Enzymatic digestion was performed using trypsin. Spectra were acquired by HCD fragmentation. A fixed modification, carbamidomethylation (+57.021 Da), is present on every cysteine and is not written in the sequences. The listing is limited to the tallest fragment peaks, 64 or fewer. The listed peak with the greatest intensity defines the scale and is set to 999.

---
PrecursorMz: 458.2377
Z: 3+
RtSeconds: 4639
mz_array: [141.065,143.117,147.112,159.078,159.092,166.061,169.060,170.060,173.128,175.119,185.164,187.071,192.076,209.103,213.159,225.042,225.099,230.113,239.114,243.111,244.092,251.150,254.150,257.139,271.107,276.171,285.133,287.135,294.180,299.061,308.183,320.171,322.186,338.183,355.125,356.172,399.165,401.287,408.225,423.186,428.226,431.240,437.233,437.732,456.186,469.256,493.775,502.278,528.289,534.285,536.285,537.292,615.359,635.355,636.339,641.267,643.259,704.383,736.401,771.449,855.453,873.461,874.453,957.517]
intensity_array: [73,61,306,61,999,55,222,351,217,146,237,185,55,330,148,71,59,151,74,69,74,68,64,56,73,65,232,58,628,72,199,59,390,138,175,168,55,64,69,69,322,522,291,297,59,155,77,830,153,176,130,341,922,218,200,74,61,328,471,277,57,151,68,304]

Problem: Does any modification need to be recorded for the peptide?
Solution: None to report.

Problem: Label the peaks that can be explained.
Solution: {"147.112": "y1 +K", "294.180": "y2 +F", "431.240": "y3 +H", "502.278": "y4 +A", "615.359": "y5 +I", "308.183": "y5²⁺", "771.449": "y7 +GV", "957.517": "y9 +GE", "276.171": "y2-H2O", "534.285": "y10-H2O²⁺", "399.165": "b3-NH3", "456.186": "b4-NH3", "641.267": "b6-H2O", "159.078": "internal GE-CO", "169.060": "internal GE-H2O", "185.164": "internal VI-CO", "187.071": "internal GE", "209.103": "internal AH", "213.159": "internal VI", "230.113": "internal TQ", "244.092": "internal GEG", "257.139": "internal HF-CO", "285.133": "internal HF", "287.135": "internal TQG", "322.186": "internal IAH", "356.172": "internal AHF", "469.256": "internal IAHF", "159.092": "W immonium"}

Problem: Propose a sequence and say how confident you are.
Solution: WTQGEGVIAHFK [99%]

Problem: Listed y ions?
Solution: y1, y2, y3, y4, y5, y7 and y9.